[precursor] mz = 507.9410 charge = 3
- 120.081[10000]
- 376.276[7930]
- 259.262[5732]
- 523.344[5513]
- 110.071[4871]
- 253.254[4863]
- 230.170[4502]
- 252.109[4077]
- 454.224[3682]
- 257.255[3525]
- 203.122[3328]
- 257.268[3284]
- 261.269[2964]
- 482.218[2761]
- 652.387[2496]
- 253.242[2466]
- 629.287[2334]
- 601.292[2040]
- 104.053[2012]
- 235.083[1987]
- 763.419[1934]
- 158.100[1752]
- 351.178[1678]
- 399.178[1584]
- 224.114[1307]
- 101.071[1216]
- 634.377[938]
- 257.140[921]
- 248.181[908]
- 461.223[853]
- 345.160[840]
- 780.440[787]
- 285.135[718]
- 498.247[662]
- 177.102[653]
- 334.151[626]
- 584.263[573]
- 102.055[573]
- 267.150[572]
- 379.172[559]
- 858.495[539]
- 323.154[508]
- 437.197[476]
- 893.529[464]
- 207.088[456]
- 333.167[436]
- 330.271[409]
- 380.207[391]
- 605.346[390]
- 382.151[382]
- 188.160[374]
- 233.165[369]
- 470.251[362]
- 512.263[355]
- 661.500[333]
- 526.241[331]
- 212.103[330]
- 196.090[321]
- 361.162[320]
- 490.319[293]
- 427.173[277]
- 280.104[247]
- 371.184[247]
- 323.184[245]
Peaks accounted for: {"y1 +K(tmt)": 376.276, "y2 +F": 523.344, "y3 +E": 652.387, "y4 +Q": 780.440, "y5 +I": 893.529, "b3 +MVN": 345.160, "b4 +H": 482.218, "b5 +F": 629.287, "y3-H2O": 634.377, "y4-NH3": 763.419, "a2": 203.122, "a4": 454.224, "a5": 601.292, "int NH-CO": 224.114, "int NH": 252.109, "int HF-CO": 257.140, "int HF": 285.135, "int VNH": 351.178, "int NHF": 399.178, "int VNHF": 498.247, "int NHFI": 512.263, "imm(Q)": 101.071, "imm(E)": 102.055, "imm(M)": 104.053, "imm(H)": 110.071, "imm(F)": 120.081, "whole tag": 230.170}
Candidates, best first:
1) MVNHFIQEFK(tmt), 99%
PTMs: a TMT 6/10/11-plex tag on K10
Precursor error: -0.1 ppm
Bonds covered: 7 of 9

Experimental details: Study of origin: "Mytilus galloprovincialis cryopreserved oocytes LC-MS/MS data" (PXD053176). organism=Mytilus galloprovincialis. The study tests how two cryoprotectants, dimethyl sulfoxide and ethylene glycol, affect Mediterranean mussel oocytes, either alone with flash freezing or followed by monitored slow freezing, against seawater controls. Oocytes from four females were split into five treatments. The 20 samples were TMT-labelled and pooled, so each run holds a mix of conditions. Experimental condition: material: oocytes; multiplexed conditions: seawater control, DMSO 1.5 M, ethylene glycol 1.5 M, each cryoprotectant with flash freezing or monitored slow freezing; fraction: 5. Cleavage enzyme: trypsin. Note that the instrument was LTQ Orbitrap Elite.